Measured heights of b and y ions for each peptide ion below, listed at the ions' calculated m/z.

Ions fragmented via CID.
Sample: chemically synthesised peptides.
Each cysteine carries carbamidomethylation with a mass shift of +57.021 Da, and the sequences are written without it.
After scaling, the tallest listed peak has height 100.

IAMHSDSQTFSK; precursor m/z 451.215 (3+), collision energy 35
147.113|1 y1
185.128|9 b2
191.110|1 y3++
227.118|1 b4++
234.145|3 y2
241.634|1 y4++
270.634|2 b5++
305.663|1 y5++
316.169|1 b3
328.147|8 b6++
349.179|4 y6++
371.663|4 b7++
381.213|9 y3
435.692|9 b8++
453.228|1 b4
482.261|28 y4
486.216|2 b9++
518.738|16 y9++
540.260|1 b5
559.750|3 b10++
584.259|41 y10++
603.266|5 b11++
610.320|14 y5
619.777|100 y11++
655.287|4 b6
697.352|6 y6
742.319|2 b7
812.378|2 y7
870.377|1 b8
899.411|3 y8
971.425|1 b9
1036.469|1 y9

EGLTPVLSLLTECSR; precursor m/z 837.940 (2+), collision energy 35
262.151|1 y2
300.155|2 b3
401.203|8 b4
422.182|8 y3
483.240|1 y8++
498.256|1 b5
539.782|1 y9++
551.224|16 y4
589.316|1 y10++
597.324|4 b6
637.842|33 y11++
652.272|36 y5
688.366|20 y12++
710.408|9 b7
744.908|1 y13++
765.356|29 y6
773.419|1 y14++
797.440|5 b8
878.440|16 y7
910.524|6 b9
965.472|50 y8
1023.608|10 b10
1078.556|32 y9
1124.656|4 b11
1177.625|4 y10
1253.699|3 b12
1274.677|100 y11
1375.725|8 y12
1413.729|1 b13
1500.761|1 b14
1545.830|1 y14

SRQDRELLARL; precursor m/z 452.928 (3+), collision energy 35
132.102|1 y1
180.124|1 y3++
236.666|1 y4++
244.117|6 b4++
244.140|6 b2
288.203|4 y2
293.208|1 y5++
322.167|29 b5++
359.240|24 y3
372.199|2 b3
386.688|23 b6++
435.780|100 y7++
443.230|22 b7++
472.324|29 y4
487.226|59 b4
493.293|4 y8++
499.773|15 b8++
535.291|24 b9++
557.322|46 y9++
585.408|20 y5
613.342|10 b10++
635.373|1 y10++
643.327|1 b5
714.451|12 y6
772.370|1 b6
870.552|1 y7
885.454|1 b7
985.579|1 y8

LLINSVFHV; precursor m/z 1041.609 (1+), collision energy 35
340.259|1 b3
402.214|15 y3
454.302|3 b4
501.282|5 y4
541.334|3 b5
588.314|7 y5
640.403|8 b6
702.357|15 y6
787.471|10 b7
815.441|13 y7
924.530|100 b8
928.525|3 y8

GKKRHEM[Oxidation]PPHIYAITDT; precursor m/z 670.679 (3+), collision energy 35
235.092|3 y2
304.193|1 b5++
314.219|1 b3
336.140|2 y3
368.714|1 b6++
442.232|3 b7++
449.224|1 y4
467.237|1 y8++
470.320|1 b4
490.758|1 b8++
520.261|1 y5
539.285|1 b9++
564.290|1 y10++
607.379|4 b5
607.814|4 b10++
664.356|3 b11++
683.325|1 y6
702.329|1 y12++
736.421|1 b6
745.888|11 b12++
770.859|1 y13++
781.406|9 b13++
796.409|1 y7
837.948|100 b14++
883.457|1 b7
888.472|48 b15++
912.957|1 y15++
933.468|1 y8
945.986|65 b16++
977.004|1 y16++
1077.562|1 b9
1127.573|1 y10
1274.609|1 y11
1327.705|1 b11
1403.651|1 y12
1490.769|1 b12

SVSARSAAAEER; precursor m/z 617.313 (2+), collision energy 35
175.119|9 y1
187.108|5 b2
274.140|2 b3
294.659|1 b6++
304.162|53 y2
330.177|1 b7++
345.177|1 b4
365.696|1 b8++
367.177|1 y7++
433.204|7 y3
445.228|2 y8++
465.736|2 b10++
480.746|7 y9++
501.278|14 b5
504.241|16 y4
524.263|12 y10++
530.257|5 b11++
573.797|8 y11++
575.278|17 y5
588.310|10 b6
646.315|18 y6
659.347|9 b7
730.384|16 b8
733.348|52 y7
801.421|25 b9
889.449|1 y8
930.464|100 b10
960.486|1 y9
1047.518|1 y10
1059.506|95 b11

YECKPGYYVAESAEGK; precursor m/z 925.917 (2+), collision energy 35
293.113|2 b2
333.177|1 y3
404.214|1 y4
453.144|14 b3
477.232|1 y9++
491.246|6 y5
531.224|1 b8++
581.239|3 b4
587.275|1 y11++
616.276|1 b10++
620.289|3 y6
635.801|1 y12++
678.292|2 b5
691.326|8 y7
699.849|5 y13++
724.314|1 b12++
735.313|1 b6
779.864|38 y14++
790.394|5 y8
824.353|1 b14++
844.385|2 y15++
852.864|1 b15++
898.376|6 b7
953.457|8 y9
1061.440|3 b8
1116.521|2 y10
1160.508|4 b9
1173.542|6 y11
1231.545|3 b10
1270.595|100 y12
1360.588|5 b11
1398.690|4 y13
1447.620|1 b12
1518.657|2 b13
1558.721|1 y14
1647.700|6 b14
1687.763|1 y15
1704.721|1 b15